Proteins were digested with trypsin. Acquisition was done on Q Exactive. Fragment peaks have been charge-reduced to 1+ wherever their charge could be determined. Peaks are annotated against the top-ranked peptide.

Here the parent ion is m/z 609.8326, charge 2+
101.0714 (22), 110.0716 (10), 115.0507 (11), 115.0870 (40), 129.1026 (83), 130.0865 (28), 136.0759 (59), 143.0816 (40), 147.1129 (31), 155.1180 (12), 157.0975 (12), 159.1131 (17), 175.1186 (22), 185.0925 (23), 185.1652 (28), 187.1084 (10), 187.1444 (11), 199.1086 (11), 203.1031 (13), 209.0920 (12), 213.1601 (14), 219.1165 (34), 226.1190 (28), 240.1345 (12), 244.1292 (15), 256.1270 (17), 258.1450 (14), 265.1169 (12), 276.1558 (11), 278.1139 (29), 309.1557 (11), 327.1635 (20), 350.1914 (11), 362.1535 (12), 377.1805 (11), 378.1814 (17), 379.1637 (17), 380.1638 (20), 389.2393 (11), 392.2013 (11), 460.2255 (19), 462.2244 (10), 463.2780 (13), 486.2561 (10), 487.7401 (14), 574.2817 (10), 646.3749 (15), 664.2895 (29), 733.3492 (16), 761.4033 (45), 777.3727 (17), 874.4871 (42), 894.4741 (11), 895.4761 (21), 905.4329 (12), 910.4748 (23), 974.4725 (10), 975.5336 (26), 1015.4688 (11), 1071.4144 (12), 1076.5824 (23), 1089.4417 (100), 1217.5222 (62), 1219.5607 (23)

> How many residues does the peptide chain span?
It has 11 residues.

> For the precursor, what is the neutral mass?
1217.651 Da, where the mass equals 2 times (m/z − 1.00728).

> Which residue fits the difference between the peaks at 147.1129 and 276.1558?
Delta = 129.0429; match: glutamate (E) (residue mass 129.0426).

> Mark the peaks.
147.1129 (y1 +K); 276.1558 (y2 +E); 389.2393 (y3 +I); 646.3749 (y5 +EK); 761.4033 (y6 +D); 874.4871 (y7 +L); 975.5336 (y8 +T); 1076.5824 (y9 +T); 143.0816 (b2 +AA); 244.1292 (b3 +T); 129.1026 (y1-H2O); 130.0865 (y1-NH3); 258.1450 (y2-H2O); 226.1190 (b3-H2O); 327.1635 (b4-H2O); 115.0870 (a2); 486.2561 (LDEK internal)

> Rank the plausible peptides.
- AATTLDEKIEK, 0.99